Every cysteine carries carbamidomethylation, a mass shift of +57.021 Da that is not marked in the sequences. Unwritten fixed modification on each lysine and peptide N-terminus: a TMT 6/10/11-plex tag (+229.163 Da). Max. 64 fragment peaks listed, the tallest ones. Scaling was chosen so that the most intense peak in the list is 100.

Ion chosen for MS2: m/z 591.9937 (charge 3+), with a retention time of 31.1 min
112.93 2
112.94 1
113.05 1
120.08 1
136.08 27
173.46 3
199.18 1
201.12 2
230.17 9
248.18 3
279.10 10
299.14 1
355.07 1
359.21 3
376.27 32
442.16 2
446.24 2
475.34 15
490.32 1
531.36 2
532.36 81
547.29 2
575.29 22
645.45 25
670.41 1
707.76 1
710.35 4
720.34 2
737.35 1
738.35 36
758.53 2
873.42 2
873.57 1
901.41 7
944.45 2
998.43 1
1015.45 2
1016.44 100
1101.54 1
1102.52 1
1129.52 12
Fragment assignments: 376.27: y1, 475.34: y2, 532.36: y3, 645.45: y4, 758.53: y5, 359.21: b1, 446.24: b2, 575.29: b3, 738.35: b4, 901.41: b5, 1016.44: b6, 1129.52: b7, 720.34: b4-H2O, 998.43: b6-H2O, 547.29: a3, 710.35: a4, 873.42: a5, 279.10: internal YD, 442.16: internal YYD, 136.08: immonium Y, 230.17: cleaved tag
Sequences that fit:
1. ESEYYDILGVK | firm
Mods: only the fixed ones | Formula: C76[13C]8H130N14[15N]2O25 | Calculated monoisotopic mass: 1772.9602 Da | Precursor mass error: -0.5 ppm | Share of listed intensity explained: 92% | Bonds covered: 10 of 10 | Species: Arabidopsis thaliana | Observed mass: 1772.959 Da

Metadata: Taxon: Arabidopsis thaliana. Sample details: material: seedling. Protease: trypsin. Acquisition: HCD on Q Exactive.